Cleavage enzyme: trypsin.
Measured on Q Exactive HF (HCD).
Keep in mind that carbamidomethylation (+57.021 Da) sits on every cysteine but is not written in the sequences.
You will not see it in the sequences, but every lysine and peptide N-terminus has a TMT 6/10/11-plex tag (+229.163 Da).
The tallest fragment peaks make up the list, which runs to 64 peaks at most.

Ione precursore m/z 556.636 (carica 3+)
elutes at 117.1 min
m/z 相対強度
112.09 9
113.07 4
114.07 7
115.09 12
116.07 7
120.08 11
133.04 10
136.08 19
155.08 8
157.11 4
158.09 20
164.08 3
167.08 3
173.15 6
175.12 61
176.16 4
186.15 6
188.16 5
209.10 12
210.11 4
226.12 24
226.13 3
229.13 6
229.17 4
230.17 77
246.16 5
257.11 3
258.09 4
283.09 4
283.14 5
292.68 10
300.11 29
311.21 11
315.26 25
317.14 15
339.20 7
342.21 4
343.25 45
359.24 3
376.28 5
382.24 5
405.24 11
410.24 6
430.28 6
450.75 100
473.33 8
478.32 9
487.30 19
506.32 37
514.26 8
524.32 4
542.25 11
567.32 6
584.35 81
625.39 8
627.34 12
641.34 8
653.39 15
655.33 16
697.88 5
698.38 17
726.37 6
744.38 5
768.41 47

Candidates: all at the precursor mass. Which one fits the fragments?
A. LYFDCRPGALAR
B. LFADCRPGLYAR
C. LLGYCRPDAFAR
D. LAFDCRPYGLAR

A, namely LYFDCRPGALAR. b and y ions matched to peaks: 13 for A, 3 for B, 3 for C and 5 for D.

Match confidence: 0.99
Peak identities: y8 2+ at 450.75, y6 at 584.35, cleaved tag at 230.17, y1 at 175.12, b4 at 768.41, b1 at 343.25, b2 at 506.32, a1 at 315.26, internal PGA at 226.12, y1-NH3 at 158.09, y5 at 487.30, immonium Y at 136.08, b9 2+ at 655.33, internal CR at 317.14, b3 at 653.39, immonium F at 120.08, y6 2+ at 292.68, immonium C(cam) at 133.04, a2 at 478.32, immonium R-NH3 at 112.09, internal PG at 155.08, a3 at 625.39, internal PGAL at 339.20, y2-NH3 at 229.13, y4 at 430.28, y6-NH3 at 567.32, internal PGALA at 410.24, y2 at 246.16, y1-H2O at 157.11, y3-NH3 at 342.21, y3 at 359.24